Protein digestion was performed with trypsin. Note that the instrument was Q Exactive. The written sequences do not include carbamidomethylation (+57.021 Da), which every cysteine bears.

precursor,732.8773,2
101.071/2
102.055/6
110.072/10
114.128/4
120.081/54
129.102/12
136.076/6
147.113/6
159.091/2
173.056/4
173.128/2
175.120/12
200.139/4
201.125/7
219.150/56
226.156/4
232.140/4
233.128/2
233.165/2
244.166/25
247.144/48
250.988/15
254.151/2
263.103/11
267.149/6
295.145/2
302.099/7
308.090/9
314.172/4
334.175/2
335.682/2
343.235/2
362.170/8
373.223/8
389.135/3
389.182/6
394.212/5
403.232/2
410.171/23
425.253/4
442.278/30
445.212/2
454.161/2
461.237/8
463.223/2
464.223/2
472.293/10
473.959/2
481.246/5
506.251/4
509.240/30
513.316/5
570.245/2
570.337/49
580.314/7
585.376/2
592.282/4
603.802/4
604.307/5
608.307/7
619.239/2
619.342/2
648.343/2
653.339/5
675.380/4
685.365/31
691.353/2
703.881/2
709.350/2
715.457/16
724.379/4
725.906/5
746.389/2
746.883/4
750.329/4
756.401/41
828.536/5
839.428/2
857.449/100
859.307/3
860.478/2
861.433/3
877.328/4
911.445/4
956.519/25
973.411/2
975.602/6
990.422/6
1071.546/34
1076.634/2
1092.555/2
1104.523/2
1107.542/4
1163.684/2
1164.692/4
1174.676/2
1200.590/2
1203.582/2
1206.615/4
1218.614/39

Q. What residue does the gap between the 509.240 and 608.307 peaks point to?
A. It works out to 99.067, which fits valine (V) (residue mass 99.068).

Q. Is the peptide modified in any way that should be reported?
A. Negative.

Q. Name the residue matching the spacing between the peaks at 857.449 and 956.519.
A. gap=99.070; residue=valine (V); residue mass=99.068

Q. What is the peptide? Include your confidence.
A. VFFDVTADGAPLGR
Estimated confidence: 99%

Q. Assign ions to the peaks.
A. {"175.120": "y(1)", "232.140": "y(2)", "442.278": "y(4)", "513.316": "y(5)", "570.337": "y(6)", "685.365": "y(7)", "756.401": "y(8)", "857.449": "y(9)", "956.519": "y(10)", "1071.546": "y(11)", "1218.614": "y(12)", "247.144": "b(2)", "394.212": "b(3)", "509.240": "b(4)", "608.307": "b(5)", "709.350": "b(6)", "425.253": "y(4)-NH3", "691.353": "b(6)-H2O", "219.150": "a(2)", "481.246": "a(4)", "580.314": "a(5)", "173.056": "internal-DG", "173.128": "internal-VT-CO", "201.125": "internal-VT", "263.103": "internal-FD", "267.149": "internal-FF-CO", "295.145": "internal-FF", "362.170": "internal-FDV", "410.171": "internal-FFD", "463.223": "internal-FDVT", "120.081": "immonium F"}